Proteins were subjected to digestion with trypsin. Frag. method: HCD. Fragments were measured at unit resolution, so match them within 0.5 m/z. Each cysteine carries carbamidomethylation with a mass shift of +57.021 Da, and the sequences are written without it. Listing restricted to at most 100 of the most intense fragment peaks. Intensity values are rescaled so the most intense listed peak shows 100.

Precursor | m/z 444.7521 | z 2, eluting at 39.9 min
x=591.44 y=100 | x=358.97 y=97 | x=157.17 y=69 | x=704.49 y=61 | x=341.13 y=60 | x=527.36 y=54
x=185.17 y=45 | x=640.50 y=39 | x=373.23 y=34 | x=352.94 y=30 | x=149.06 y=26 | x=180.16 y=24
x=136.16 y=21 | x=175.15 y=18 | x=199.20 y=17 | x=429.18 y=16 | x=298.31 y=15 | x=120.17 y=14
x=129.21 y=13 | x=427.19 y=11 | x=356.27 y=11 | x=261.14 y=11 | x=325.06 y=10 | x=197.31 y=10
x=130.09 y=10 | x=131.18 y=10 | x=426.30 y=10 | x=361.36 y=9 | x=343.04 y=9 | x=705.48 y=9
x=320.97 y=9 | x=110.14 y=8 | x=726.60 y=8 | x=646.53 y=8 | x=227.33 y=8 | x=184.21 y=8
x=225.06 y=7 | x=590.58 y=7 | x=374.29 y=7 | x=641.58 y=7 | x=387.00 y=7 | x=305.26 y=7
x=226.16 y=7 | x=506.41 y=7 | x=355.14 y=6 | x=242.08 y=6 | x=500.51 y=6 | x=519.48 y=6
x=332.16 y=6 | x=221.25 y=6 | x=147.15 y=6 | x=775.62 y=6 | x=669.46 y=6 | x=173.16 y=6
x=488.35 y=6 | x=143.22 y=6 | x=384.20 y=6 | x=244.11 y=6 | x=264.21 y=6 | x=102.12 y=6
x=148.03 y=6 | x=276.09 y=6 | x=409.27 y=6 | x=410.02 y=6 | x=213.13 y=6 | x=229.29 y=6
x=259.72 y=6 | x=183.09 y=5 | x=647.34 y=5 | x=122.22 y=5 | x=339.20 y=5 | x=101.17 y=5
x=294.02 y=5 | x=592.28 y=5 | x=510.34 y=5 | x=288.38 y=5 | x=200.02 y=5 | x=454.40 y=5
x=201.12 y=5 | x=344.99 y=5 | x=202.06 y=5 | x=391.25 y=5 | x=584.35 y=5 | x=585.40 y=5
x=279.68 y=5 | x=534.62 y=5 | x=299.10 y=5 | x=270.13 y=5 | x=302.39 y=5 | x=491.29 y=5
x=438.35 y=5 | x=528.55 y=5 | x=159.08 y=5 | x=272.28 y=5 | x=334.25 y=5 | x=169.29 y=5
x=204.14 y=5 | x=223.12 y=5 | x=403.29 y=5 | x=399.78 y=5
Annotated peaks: 175.15 y1 +R, 373.23 y3 +PT, 591.44 y5 +M(ox)A, 704.49 y6 +I, 352.94 y6++, 185.17 b2 +AL, 298.31 b3 +I, 356.27 y3-NH3, 426.30 y4-H2O, 157.17 a2 or y1-H2O, 427.19 y4-NH3 or b4-H2O, 374.29 y3 isotope, 592.28 y5 isotope, 705.48 y6 isotope
Shortlist:
#1 ALIM(ox)APTR (0.99)
Modified residues: oxidation on M4
Chemical formula: C38H69N11O11S
Precursor mass error: -0.3 ppm
Bond coverage: 4 of 7
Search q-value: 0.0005
Neutral mass: 887.490 Da
Order not shown by the fragments: A1-L2, M4-A5, P6-T7